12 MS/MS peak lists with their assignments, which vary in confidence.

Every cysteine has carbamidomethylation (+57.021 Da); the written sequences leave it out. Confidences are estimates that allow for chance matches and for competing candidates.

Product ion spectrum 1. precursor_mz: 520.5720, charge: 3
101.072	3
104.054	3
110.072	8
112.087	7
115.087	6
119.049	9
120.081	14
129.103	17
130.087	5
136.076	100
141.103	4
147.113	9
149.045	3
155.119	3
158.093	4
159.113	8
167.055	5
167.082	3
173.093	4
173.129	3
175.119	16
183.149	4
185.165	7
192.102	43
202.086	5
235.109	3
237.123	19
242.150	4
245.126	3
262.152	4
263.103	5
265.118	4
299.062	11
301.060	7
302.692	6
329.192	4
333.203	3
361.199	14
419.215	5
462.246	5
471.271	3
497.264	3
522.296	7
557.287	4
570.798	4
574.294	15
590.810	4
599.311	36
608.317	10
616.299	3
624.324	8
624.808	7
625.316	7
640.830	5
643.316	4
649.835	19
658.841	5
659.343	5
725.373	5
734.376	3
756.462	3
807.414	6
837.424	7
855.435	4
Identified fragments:
175.119	y(1)
262.152	y(2)
574.294	y(5)
265.118	b(2)
158.093	y(1)-NH3
245.126	y(2)-NH3
643.316	y(6)-H3PO4
837.424	y(8)-H3PO4
419.215	y(8)-H3PO4²⁺
497.264	y(9)-H3PO4²⁺
570.798	y(10)-H3PO4²⁺
599.311	y(11)-H3PO4²⁺
649.835	y(12)-H3PO4²⁺
237.123	a(2)
361.199	internal GFR
462.246	internal TGFR
112.087	R-NH3 immonium
120.081	F immonium
136.076	Y immonium
Ranking:
#1 YTGFRPPS[+79.9663]PTNSR: 99%
PTMs: phosphorylation on S8; Mass error: +0.8 ppm; Bond coverage: 4 of 12

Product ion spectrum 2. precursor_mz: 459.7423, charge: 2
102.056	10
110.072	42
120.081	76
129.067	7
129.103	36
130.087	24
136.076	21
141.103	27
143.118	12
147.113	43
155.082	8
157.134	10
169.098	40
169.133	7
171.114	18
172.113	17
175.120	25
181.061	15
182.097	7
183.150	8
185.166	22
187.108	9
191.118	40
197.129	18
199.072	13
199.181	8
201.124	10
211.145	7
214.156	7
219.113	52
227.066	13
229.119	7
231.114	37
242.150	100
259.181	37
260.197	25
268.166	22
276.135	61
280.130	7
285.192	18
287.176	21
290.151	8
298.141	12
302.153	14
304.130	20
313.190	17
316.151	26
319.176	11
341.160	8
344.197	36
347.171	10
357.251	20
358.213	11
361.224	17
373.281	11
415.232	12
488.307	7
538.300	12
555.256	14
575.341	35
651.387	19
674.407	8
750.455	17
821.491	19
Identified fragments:
147.113	y(1)
260.197	y(2)
373.281	y(3)
488.307	y(4)
575.341	y(5)
674.407	y(6)
129.103	y(1)-H2O
130.087	y(1)-NH3
227.066	b(2)-H2O
102.056	a(1)
316.151	a(3)
Ranking:
#1 EDVSDLLK: 90%
PTMs: none; Mass error: -0.6 ppm; Bond coverage: 6 of 7

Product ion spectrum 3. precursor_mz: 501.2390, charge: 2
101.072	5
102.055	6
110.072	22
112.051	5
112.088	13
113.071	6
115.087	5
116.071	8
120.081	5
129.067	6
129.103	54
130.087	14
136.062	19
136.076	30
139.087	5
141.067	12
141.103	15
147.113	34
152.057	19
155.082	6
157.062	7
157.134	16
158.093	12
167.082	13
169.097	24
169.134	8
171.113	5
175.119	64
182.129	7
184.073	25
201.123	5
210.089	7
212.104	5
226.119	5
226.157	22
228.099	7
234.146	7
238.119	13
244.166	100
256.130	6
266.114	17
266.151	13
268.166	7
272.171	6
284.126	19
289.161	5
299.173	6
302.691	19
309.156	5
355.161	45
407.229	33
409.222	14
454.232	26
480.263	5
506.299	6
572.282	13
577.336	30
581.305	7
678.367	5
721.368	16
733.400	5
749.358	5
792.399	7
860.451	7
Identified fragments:
147.113	y(1)
244.166	y(2)
407.229	y(3)
506.299	y(4)
577.336	y(5)
129.103	y(1)-H2O
130.087	y(1)-NH3
226.157	y(2)-H2O
141.067	b(2)-H3PO4
228.099	b(3)-H3PO4
136.076	Y immonium
Ranking:
#1 AS[+79.9663]SVAVYPK: 75%
#2 ASS[+79.9663]VAVYPK: 20%
Same sequence; the site is what is uncertain.

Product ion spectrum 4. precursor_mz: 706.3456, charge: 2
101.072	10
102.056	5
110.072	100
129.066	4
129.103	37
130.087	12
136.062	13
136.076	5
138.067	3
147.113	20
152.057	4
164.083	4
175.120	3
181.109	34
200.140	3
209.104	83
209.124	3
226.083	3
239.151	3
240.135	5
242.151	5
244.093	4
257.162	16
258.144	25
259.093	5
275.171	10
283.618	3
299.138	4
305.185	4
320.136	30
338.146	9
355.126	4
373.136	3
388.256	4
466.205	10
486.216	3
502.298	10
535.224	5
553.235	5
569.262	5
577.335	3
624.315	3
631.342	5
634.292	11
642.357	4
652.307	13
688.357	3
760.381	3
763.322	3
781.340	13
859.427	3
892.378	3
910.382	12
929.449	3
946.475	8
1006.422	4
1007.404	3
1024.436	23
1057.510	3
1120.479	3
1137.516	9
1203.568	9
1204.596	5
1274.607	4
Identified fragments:
147.113	y(1)
275.171	y(2)
388.256	y(3)
502.298	y(4)
631.342	y(5)
760.381	y(6)
946.475	y(8)
1203.568	y(10)
1274.607	y(11)
209.104	b(2)
338.146	b(3)
466.205	b(4)
553.235	b(5)
652.307	b(6)
781.340	b(7)
910.382	b(8)
1024.436	b(9)
1137.516	b(10)
569.262	b(10)²⁺
129.103	y(1)-H2O
130.087	y(1)-NH3
257.162	y(2)-H2O
258.144	y(2)-NH3
929.449	y(8)-NH3
1057.510	y(9)-NH3
320.136	b(3)-H2O
535.224	b(5)-H2O
634.292	b(6)-H2O
892.378	b(8)-H2O
1006.422	b(9)-H2O
1007.404	b(9)-NH3
1120.479	b(10)-NH3
181.109	a(2)
226.083	internal EN-H2O
242.151	internal LQ
244.093	internal EN
259.093	internal EE
355.126	internal EEN-H2O
373.136	internal EEN
486.216	internal EENL
101.072	Q immonium
102.056	E immonium
110.072	H immonium
Ranking:
#1 HAEQSVEENLQK: 99%
PTMs: none; Mass error: +1.9 ppm; Bond coverage: 11 of 11

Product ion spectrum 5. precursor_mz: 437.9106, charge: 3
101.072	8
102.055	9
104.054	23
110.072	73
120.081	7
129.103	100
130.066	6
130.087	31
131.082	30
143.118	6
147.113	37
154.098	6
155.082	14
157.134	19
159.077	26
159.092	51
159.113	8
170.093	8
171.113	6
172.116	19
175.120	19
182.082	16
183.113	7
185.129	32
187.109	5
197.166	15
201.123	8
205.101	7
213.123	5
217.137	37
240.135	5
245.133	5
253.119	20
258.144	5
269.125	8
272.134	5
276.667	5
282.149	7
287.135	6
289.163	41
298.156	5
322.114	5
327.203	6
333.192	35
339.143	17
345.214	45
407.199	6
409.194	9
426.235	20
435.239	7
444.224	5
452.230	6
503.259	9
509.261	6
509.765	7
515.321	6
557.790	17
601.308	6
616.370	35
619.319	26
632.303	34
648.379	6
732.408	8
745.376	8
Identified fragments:
147.113	y(1)
333.192	y(2)
619.319	y(5)
732.408	y(6)
435.239	y(7)²⁺
426.235	b(8)²⁺
129.103	y(1)-H2O
130.087	y(1)-NH3
444.224	y(3)-NH3
601.308	y(5)-H2O
282.149	b(5)-NH3²⁺
269.125	internal GTQ-H2O
287.135	internal GTQ
339.143	internal SNH
101.072	Q immonium
110.072	H immonium
159.092	W immonium
Ranking:
#1 KISNHLGTQWK: 99%
PTMs: none; Mass error: +0.3 ppm; Bond coverage: 6 of 10

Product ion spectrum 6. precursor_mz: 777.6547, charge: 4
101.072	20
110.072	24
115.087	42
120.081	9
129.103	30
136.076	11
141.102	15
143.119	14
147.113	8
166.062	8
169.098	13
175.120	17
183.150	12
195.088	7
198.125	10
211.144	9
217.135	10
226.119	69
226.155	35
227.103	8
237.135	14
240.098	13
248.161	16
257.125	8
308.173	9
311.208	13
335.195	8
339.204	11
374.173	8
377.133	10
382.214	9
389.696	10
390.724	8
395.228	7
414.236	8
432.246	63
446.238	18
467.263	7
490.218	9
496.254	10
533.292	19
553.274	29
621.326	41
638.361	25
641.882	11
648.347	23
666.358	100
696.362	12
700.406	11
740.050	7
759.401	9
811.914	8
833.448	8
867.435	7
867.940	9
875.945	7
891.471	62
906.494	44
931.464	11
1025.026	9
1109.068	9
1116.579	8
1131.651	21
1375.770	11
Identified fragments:
147.113	y(1)
248.161	y(2)
335.195	y(3)
432.246	y(4)
533.292	y(5)
696.362	y(6)
906.494	y(8)
1131.651	y(10)
1375.770	y(12)
811.914	y(14)²⁺
875.945	y(15)²⁺
1025.026	y(18)²⁺
1109.068	y(20)²⁺
496.254	b(5)
553.274	b(6)
666.358	b(7)
382.214	b(8)²⁺
891.471	b(9)
446.238	b(9)²⁺
1116.579	b(12)
129.103	y(1)-H2O
414.236	y(4)-H2O
867.435	y(15)-NH3²⁺
931.464	y(16)-NH3²⁺
648.347	b(7)-H2O
638.361	a(7)
141.102	internal PA-CO
169.098	internal PA
183.150	internal IP-CO
195.088	internal HG
198.125	internal PQ-CO
211.144	internal IP
226.119	internal PQ
226.155	internal PK
237.135	internal VH
257.125	internal QQ
308.173	internal HGI
339.204	internal IPQ
467.263	internal PAGLQ
700.406	internal PKPLYT
101.072	Q immonium
110.072	H immonium
120.081	F immonium
136.076	Y immonium
867.940	y(15)-NH3²⁺ 13C
Ranking:
#1 TGTVHGIPQPAGLQQCSPFPKPLYTPSTK: 99%
PTMs: only the fixed ones; Mass error: -0.4 ppm; Bond coverage: 18 of 28

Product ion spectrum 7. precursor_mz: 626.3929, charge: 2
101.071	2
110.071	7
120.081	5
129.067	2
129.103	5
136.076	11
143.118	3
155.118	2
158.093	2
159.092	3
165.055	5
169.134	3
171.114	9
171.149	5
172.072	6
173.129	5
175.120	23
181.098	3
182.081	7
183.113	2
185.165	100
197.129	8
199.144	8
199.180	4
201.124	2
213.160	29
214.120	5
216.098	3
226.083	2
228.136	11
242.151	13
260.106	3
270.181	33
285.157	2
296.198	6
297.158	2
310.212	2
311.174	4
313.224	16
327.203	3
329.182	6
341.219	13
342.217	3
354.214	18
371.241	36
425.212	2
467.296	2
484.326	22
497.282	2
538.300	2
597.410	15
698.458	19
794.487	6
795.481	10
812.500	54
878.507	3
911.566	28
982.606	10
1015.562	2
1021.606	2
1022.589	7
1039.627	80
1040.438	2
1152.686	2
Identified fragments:
175.120	y(1)
371.241	y(3)
484.326	y(4)
597.410	y(5)
698.458	y(6)
812.500	y(7)
911.566	y(8)
982.606	y(9)
1039.627	y(10)
213.160	b(2)
270.181	b(3)
341.219	b(4)
158.093	y(1)-NH3
354.214	y(3)-NH3
467.296	y(4)-NH3
794.487	y(7)-H2O
795.481	y(7)-NH3
185.165	a(2)
313.224	a(4)
101.071	internal GA-CO
129.067	internal GA
143.118	internal IG-CO
169.134	internal PV-CO
171.114	internal IG
197.129	internal PV
214.120	internal VN
216.098	internal NT
228.136	internal GAV
242.151	internal IGA
285.157	internal AVN
310.212	internal IPV
311.174	internal NTI-H2O
329.182	internal NTI
Ranking:
#1 VIGAVNTIIPVR: 99%
PTMs: none; Mass error: +0.2 ppm; Bond coverage: 9 of 11

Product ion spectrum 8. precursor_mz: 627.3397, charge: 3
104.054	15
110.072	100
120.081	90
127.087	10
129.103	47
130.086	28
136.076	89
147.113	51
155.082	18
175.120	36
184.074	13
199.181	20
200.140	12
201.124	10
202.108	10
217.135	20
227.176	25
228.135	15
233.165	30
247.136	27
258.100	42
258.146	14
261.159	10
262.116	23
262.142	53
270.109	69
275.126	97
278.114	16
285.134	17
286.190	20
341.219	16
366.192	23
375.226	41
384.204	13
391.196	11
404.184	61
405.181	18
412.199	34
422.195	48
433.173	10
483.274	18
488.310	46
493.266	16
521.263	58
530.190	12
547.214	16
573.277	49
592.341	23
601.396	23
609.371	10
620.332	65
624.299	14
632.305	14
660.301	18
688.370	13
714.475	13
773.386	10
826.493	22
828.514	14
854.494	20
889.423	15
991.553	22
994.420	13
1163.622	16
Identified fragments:
147.113	y(1)
262.142	y(2)
375.226	y(3)
488.310	y(4)
601.396	y(5)
714.475	y(6)
828.514	y(7)
1163.622	y(10)
275.126	b(2)
422.195	b(3)
521.263	b(4)
620.332	b(5)
889.423	b(8)
129.103	y(1)-H2O
130.086	y(1)-NH3
404.184	b(3)-H2O
493.266	a(4)
592.341	a(5)
127.087	internal PG-CO
155.082	internal PG
199.181	internal LI-CO
200.140	internal NL-CO
227.176	internal LI
228.135	internal NL
270.109	internal PGD
278.114	internal YN
285.134	internal HF
341.219	internal NLI
384.204	internal HFV
391.196	internal YNL
433.173	internal PGDY
483.274	internal HFVV
547.214	internal PGDYN
660.301	internal PGDYNL
110.072	H immonium
120.081	F immonium
136.076	Y immonium
Ranking:
#1 HHFVVPGDYNLILLDK: 99%
PTMs: none; Mass error: -1.0 ppm; Bond coverage: 13 of 15

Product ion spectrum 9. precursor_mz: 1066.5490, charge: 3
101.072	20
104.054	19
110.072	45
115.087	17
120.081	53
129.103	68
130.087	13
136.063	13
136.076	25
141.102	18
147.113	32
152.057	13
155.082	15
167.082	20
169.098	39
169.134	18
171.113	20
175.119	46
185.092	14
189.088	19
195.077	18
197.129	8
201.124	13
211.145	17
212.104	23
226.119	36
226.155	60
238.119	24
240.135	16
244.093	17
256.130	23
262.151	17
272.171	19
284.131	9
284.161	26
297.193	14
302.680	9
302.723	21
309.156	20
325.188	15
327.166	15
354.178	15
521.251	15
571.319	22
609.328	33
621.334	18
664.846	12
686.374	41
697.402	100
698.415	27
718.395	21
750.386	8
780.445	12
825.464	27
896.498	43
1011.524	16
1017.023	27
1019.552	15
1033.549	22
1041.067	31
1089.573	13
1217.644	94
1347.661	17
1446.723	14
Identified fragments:
175.119	y(1)
262.151	y(2)
272.171	y(5)²⁺
697.402	y(7)
825.464	y(8)
896.498	y(9)
1033.549	y(10)
1217.644	y(12)
609.328	y(12)²⁺
1446.723	y(14)
1041.067	y(20)²⁺
189.088	b(2)
664.846	y(13)-NH3²⁺
284.161	b(3)-H2O
1019.552	b(11)-H3PO4
226.119	internal GPA
238.119	internal PAS-H2O
256.130	internal PAS
297.193	internal APK
309.156	internal TQP-H2O
327.166	internal TQP
354.178	internal AQPG
521.251	internal PSHAQ
101.072	Q immonium
110.072	H immonium
Ranking:
#1 STLPASAPKPS[+79.9663]PPIVDLTQPSHAQPGPAISR: 65%
#2 STLPAS[+79.9663]APKPSPPIVDLTQPSHAQPGPAISR: 20%
Same sequence; the site is what is uncertain.

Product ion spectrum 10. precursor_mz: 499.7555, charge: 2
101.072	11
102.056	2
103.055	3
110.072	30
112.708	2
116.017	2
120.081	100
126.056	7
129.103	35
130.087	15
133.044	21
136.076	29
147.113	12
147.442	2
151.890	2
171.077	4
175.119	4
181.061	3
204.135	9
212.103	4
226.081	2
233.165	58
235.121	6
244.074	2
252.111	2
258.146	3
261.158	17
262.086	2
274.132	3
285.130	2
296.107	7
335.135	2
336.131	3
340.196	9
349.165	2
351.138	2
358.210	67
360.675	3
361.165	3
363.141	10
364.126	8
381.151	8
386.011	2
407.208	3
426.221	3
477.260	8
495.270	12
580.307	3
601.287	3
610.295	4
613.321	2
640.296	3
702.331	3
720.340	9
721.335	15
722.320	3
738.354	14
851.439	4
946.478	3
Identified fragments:
147.113	y(1)
204.135	y(2)
358.210	y(4)
495.270	y(5)
610.295	y(6)
851.439	y(8)
426.221	y(8)²⁺
261.158	b(2)
738.354	b(6)
129.103	y(1)-H2O
130.087	y(1)-NH3
340.196	y(4)-H2O
720.340	b(6)-H2O
721.335	b(6)-NH3
360.675	b(6)-H2O²⁺
361.165	b(6)-NH3²⁺
233.165	a(2)
212.103	internal PGG
235.121	internal HP
349.165	internal HPGG
381.151	internal QDH
101.072	Q immonium
110.072	H immonium
120.081	F immonium
Ranking:
#1 FIQDHPGGK: 99%
PTMs: none; Mass error: -1.7 ppm; Bond coverage: 8 of 8

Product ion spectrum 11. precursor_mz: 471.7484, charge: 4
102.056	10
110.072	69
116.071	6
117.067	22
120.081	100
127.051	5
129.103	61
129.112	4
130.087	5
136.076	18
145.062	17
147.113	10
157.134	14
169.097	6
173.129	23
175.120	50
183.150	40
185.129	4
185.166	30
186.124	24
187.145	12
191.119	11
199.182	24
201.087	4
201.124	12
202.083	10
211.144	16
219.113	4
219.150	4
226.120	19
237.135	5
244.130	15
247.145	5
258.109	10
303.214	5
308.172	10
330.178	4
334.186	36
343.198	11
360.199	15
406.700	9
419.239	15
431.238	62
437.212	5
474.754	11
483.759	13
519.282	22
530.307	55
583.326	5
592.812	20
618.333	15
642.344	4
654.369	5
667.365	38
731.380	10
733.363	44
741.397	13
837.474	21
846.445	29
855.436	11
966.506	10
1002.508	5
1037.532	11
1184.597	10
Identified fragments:
175.120	y(1)
360.199	y(3)
431.238	y(4)
530.307	y(5)
667.365	y(6)
334.186	y(6)²⁺
837.474	y(8)
419.239	y(8)²⁺
966.506	y(9)
483.759	y(9)²⁺
1037.532	y(10)
519.282	y(10)²⁺
1184.597	y(11)
592.812	y(11)²⁺
642.344	y(12)²⁺
145.062	b(2)
855.436	b(17)²⁺
474.754	y(9)-H2O²⁺
127.051	b(2)-H2O
846.445	b(17)-H2O²⁺
117.067	a(2)
191.119	internal FA-CO
201.087	internal AE
202.083	internal SN
219.113	internal FA
219.150	internal VF-CO
237.135	internal HV
244.130	internal DK
247.145	internal VF
258.109	internal AEG
308.172	internal GLH
343.198	internal VDK
437.212	internal EGLH
102.056	E immonium
110.072	H immonium
120.081	F immonium
Ranking:
#1 GSNVDKVFAEGLHVAGQR: 98%
PTMs: none; Mass error: -0.2 ppm; Bond coverage: 11 of 17

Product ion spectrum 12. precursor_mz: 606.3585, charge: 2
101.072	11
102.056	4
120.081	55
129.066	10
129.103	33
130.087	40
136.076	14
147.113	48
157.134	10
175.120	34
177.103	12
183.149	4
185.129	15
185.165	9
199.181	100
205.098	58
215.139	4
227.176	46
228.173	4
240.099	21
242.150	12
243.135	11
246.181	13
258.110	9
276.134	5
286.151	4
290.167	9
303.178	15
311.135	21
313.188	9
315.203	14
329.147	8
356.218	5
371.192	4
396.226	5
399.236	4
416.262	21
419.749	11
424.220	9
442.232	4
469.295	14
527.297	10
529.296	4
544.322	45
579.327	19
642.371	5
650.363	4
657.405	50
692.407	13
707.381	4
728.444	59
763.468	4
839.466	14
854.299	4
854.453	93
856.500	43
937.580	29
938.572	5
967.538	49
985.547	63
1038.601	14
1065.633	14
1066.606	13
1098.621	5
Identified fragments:
175.120	y(1)
303.178	y(2)
416.262	y(3)
544.322	y(4)
657.405	y(5)
728.444	y(6)
856.500	y(7)
985.547	y(8)
1098.621	y(9)
227.176	b(2)
356.218	b(3)
286.151	y(2)-NH3
399.236	y(3)-NH3
527.297	y(4)-NH3
839.466	y(7)-NH3
967.538	y(8)-H2O
199.181	a(2)
157.134	internal AI-CO
185.129	internal AI
215.139	internal LE-CO
240.099	internal EQ-H2O
242.150	internal IQ
243.135	internal LE
258.110	internal EQ
311.135	internal EQA-H2O
313.188	internal QAI
329.147	internal EQA
371.192	internal LEQ
442.232	internal LEQA
101.072	Q immonium
102.056	E immonium
Ranking:
#1 LLEQAIQLQR: 99%
PTMs: none; Mass error: -0.8 ppm; Bond coverage: 9 of 9

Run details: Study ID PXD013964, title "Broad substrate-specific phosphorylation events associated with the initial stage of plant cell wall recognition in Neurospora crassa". The sample comes from Neurospora crassa. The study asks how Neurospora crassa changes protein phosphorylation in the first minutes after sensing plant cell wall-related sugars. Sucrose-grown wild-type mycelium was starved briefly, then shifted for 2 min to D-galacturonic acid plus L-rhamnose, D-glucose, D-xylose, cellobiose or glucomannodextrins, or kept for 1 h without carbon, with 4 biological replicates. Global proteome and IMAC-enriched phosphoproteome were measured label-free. Enzyme used for proteolysis: trypsin. Instrument: Q Exactive.